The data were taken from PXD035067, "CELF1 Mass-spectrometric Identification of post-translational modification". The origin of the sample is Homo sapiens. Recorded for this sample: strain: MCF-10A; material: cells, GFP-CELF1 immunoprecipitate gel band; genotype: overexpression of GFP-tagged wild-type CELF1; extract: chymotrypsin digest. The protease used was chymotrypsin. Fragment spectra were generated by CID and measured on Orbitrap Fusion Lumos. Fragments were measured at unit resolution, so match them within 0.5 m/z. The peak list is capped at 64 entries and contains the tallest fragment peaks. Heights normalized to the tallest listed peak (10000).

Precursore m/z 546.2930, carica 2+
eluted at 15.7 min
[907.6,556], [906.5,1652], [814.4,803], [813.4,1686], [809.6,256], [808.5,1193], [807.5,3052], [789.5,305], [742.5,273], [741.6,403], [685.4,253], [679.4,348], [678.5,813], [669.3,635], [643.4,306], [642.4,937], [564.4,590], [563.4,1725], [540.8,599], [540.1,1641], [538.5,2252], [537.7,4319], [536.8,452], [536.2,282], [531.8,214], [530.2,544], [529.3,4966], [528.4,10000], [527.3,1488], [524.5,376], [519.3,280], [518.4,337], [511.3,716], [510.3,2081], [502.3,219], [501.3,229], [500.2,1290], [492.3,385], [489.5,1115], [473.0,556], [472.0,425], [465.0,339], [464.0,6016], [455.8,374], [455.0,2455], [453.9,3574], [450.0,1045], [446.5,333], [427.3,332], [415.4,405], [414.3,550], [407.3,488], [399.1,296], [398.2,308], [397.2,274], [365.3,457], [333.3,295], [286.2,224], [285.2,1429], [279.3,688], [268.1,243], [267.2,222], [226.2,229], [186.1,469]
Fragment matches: {"y2 +LF": 279.3, "y3 +K": 407.3, "y4 +R": 563.4, "y5 +D": 678.5, "y6 +E": 807.5, "y7 +V": 906.5, "y7(2+)": 453.9, "y8(2+) +A": 489.5, "b2 +NA": 186.1, "b3 +V": 285.2, "b4 +E": 414.3, "b6 +DR": 685.4, "b7 +K": 813.4, "b8(2+) +L": 464.0, "y6-H2O": 789.5, "b3-H2O": 267.2, "b3-NH3": 268.1, "b4-NH3": 397.2, "precursor-H2O(2+)": 537.7, "y4+i": 564.4, "y5+i": 679.4, "y6+i": 808.5, "b7+i": 814.4, "y7+i": 907.6}
What it could be:
1) NAVEDRKLF, probability 99%
Modified residues: none
Monoisotopic mass: 1090.5771 Da
Error: -5.2 ppm
Cleavages seen: 8 of 8
Observed mass: 1090.571 Da
Specificity: one end was not made by the enzyme